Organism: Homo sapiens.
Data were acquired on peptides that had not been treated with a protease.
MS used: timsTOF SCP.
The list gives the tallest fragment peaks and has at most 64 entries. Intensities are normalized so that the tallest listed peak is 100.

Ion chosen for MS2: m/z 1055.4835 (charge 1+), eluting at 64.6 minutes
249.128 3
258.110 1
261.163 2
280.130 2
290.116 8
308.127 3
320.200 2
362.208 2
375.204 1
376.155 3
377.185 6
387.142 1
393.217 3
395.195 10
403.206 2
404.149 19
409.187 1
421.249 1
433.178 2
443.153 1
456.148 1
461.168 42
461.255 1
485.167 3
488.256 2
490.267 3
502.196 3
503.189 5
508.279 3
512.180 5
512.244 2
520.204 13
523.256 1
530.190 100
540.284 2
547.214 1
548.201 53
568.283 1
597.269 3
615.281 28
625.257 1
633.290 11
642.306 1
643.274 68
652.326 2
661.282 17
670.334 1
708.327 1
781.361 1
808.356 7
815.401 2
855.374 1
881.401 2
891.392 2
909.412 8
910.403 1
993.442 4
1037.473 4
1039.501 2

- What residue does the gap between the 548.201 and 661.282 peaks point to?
  Measured gap 113.081 versus residue mass 113.084: a match to leucine or isoleucine (L/I).

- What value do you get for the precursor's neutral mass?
  1054.476 Da, found by subtracting 1.00728 from the m/z and multiplying the difference by 1.

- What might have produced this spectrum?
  {"[-17.0265]-QEYGSIFTGA": "99%"}

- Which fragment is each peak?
  395.20: y4, 508.28: y5, 652.33: y7, 815.40: y8, 404.15: b3, 461.17: b4, 548.20: b5, 661.28: b6, 808.36: b7, 909.41: b8, 377.19: y4-H2O, 490.27: y5-H2O, 530.19: b5-H2O, 643.27: b6-H2O, 891.39: b8-H2O, 376.16: a3, 433.18: a4, 520.20: a5, 633.29: a6, 881.40: a8, 1037.47: precursor-H2O, 249.13: internal FT, 261.16: internal IF, 290.12: internal YGS-H2O, 308.13: internal YGS, 362.21: internal IFT, 910.40: b8+i

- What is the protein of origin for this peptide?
  WASH complex subunit 1 (WASHC1, A8K0Z3), residues 101 to 110; number of other genes with the same peptide: 3.

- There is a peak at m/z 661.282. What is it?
  The peak at m/z 661.282 comes from b6, that is, the first 6 residues (QEYGSI), charge 1+.

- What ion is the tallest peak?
  That peak, m/z 530.190, is b5-H2O: the first 5 residues (QEYGS), charge 1+ after loss of water.

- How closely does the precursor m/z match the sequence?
  The m/z should be 1055.4680 in theory, so the error is +14.7 ppm.